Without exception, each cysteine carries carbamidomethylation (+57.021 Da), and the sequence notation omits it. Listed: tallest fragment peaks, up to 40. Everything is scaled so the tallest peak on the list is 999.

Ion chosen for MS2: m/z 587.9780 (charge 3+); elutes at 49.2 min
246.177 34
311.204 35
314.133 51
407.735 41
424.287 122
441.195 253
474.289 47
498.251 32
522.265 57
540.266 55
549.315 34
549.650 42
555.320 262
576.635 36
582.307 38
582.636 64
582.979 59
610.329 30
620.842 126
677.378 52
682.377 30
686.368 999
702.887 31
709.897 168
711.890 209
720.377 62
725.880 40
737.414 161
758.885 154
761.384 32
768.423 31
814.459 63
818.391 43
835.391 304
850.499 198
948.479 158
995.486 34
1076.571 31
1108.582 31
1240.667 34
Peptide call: KLS(ph)LPTDLKPDLDVK
Match confidence: firm, 99%
Alternative assignments: -
Formula: C76H133N18O27P; Calculated mass: 1760.9325 Da; Precursor error: -11.5 ppm; Explained intensity: 89%; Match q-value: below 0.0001; Protein match: Syntaxin-binding protein 5 (STXBP5, Q5T5C0); Precursor neutral mass: 1760.912 Da
Matched peaks: 246.177 y2 +VK, 474.289 y4 +LD, 686.368 y6 +PD, 814.459 y7 +K, 407.735 y7^2, 1240.667 y11, 620.842 y11^2, 677.378 y12^2 +L, 522.265 b4, 720.377 b6 +PT, 835.391 b7 +D, 948.479 b8 +L, 1076.571 b9 +K, 758.885 b13^2, 711.890 y13-98^2, 768.423 y14-98^2, 311.204 b3-98, 424.287 b4-98, 737.414 b7-98, 850.499 b8-98, 709.897 b13-98^2, 555.320 prec-98^3, 582.307 prec-17^3, 314.133 internal PTD, 441.195 internal PDLD, 540.266 internal PDLDV, 582.636 prec-17^3 M+1

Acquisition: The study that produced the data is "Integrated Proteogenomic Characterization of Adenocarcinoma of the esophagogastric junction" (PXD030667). Sample organism: Homo sapiens. The enzyme used for digestion was trypsin. Run on autoflex.